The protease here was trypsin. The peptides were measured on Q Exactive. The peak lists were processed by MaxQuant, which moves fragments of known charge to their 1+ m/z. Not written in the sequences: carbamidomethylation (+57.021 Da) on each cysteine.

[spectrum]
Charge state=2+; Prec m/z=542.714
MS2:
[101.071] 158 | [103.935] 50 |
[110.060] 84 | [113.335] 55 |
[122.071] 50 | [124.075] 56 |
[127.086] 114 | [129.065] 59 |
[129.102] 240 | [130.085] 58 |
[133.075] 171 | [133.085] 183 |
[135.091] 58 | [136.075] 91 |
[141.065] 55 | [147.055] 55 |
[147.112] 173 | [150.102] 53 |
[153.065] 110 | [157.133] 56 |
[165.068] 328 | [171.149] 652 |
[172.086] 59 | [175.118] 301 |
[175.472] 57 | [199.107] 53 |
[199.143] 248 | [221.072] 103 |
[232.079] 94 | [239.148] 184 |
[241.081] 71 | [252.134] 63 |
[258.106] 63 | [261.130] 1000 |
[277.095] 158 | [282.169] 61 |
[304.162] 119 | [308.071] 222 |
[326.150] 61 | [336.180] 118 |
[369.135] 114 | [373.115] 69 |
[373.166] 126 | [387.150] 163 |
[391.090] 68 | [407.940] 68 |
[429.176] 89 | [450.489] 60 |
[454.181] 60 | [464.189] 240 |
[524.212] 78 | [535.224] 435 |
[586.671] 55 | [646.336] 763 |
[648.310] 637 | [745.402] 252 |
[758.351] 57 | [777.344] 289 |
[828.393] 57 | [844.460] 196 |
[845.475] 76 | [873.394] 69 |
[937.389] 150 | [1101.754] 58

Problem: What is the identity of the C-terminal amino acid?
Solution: It is arginine (R).

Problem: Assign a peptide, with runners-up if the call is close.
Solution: M[+15.9949]CELACER
Posterior probability: 0.99

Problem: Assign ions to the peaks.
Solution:
mz,ion
175.118,y(1)
304.162,y(2)
308.071,b(2)
373.115,b(3)-CH4SO
464.189,y(3)
535.224,y(4)
648.310,y(5)
777.344,y(6)
937.389,y(7)

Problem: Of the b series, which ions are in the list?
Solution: b2.